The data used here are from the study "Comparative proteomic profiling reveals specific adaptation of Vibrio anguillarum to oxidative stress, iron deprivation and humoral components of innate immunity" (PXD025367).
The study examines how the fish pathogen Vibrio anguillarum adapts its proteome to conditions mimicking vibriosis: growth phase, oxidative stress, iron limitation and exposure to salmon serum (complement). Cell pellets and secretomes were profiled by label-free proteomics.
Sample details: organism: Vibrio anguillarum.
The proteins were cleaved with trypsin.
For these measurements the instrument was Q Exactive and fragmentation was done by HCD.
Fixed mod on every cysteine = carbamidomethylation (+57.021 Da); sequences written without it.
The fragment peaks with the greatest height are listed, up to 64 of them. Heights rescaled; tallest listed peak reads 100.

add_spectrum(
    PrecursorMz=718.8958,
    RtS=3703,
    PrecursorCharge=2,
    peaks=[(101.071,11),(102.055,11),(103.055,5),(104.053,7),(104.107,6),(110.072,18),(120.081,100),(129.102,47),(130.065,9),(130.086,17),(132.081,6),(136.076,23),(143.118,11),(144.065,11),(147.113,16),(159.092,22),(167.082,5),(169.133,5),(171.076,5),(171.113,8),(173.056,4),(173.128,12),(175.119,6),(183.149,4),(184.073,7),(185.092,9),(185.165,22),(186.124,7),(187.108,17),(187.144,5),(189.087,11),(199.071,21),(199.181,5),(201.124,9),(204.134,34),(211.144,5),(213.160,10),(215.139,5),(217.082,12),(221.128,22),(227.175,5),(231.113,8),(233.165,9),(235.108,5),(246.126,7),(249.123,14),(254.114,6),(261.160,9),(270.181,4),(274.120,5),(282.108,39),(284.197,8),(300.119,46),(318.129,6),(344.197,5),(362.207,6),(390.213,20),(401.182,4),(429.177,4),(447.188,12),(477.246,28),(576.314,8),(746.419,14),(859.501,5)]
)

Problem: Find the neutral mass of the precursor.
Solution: In daltons, 1435.777, from (m/z − 1.00728) × 2.

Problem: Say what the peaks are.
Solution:
147.113	y1+
204.134	y2+
390.213	y3+
477.246	y4+
576.314	y5+
746.419	y7+
859.501	y8+
217.082	b2+
318.129	b3+
129.102	y1-H2O+
130.086	y1-NH3+
186.124	y2-H2O+
187.108	y2-NH3+
199.071	b2-H2O+
300.119	b3-H2O+
447.188	b4-H2O+
189.087	a2+
143.118	internal LG-CO
171.113	internal LG
185.165	internal IV-CO
199.181	internal LL-CO
213.160	internal IV
221.128	internal TF-CO
227.175	internal LL
231.113	internal TF-H2O
233.165	internal FL-CO
246.126	internal SW-CO
249.123	internal TF
261.160	internal FL
270.181	internal GIV
274.120	internal SW
284.197	internal LLG
344.197	internal TFL-H2O
362.207	internal TFL
120.081	imm(F)
159.092	imm(W)

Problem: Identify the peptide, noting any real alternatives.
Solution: DTTFLLGIVSWGK (confidence 99%)

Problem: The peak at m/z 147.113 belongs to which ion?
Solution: That peak, m/z 147.113, is y1+: the last residue (K), charge 1+.

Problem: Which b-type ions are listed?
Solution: b2 and b3.

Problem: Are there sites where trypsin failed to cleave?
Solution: Zero missed sites.